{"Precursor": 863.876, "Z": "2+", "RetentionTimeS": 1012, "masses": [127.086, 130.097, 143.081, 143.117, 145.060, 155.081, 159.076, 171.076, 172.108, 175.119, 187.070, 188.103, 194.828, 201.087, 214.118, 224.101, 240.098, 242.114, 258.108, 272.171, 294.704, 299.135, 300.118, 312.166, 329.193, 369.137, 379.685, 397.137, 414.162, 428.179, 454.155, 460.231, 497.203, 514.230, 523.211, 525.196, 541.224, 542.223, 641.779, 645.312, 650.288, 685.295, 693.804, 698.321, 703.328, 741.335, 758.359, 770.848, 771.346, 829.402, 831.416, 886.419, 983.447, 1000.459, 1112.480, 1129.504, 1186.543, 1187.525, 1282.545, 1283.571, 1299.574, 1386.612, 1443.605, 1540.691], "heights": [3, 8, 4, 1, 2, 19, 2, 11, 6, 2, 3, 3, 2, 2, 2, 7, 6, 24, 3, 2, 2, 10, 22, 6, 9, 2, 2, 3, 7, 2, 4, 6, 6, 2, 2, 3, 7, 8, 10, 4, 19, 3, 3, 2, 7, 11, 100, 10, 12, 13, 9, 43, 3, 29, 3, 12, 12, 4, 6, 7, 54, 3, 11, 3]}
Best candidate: GEPGSP(ox)GENGAP(ox)GQMGPR [0.90]
PTMs: oxidation on P6 and oxidation on P12 | Chemical formula: C68H107N23O28S | Theoretical neutral mass: 1725.7377 Da | Bond coverage: 14 of 17 | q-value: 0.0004 | Protein match: Collagen alpha-1(I) chain (COL1A1, P02452) | Protein's organism: Homo sapiens
Explained peaks: 175.12 (y1); 272.17 (y2); 329.19 (y3); 460.23 (y4); 645.31 (y6); 758.36 (y7); 829.40 (y8); 886.42 (y9); 1000.46 (y10); 1129.50 (y11); 1299.57 (y13); 650.29 (y13^2); 1386.61 (y14); 693.80 (y14^2); 1540.69 (y16); 770.85 (y16^2); 187.07 (b2); 428.18 (b5); 541.22 (b6); 312.17 (y3-NH3); 741.34 (y7-NH3); 983.45 (y10-NH3); 1112.48 (y11-NH3); 1282.55 (y13-NH3); 641.78 (y13-NH3^2); 685.30 (y14-NH3^2); 523.21 (b6-H2O); 159.08 (a2); 127.09 (int PG-CO); 143.08 (int P(ox)G-CO); 145.06 (int GS); 155.08 (int PG); 171.08 (int P(ox)G); 201.09 (int SP(ox)); 224.10 (int PGS-H2O); 240.10 (int GSP(ox)-H2O); 242.11 (int PGS); 258.11 (int GSP(ox)); 299.14 (int P(ox)GQ); 300.12 (int P(ox)GE); 414.16 (int P(ox)GEN); 542.22 (int P(ox)GENGA); 771.35 (y16^2 iso1)

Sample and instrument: The biological source of the sample is Homo sapiens. The sample: material: skin, hip. Proteolysis was carried out with trypsin. The mass spectrometer used for acquisition was LTQ Orbitrap Velos.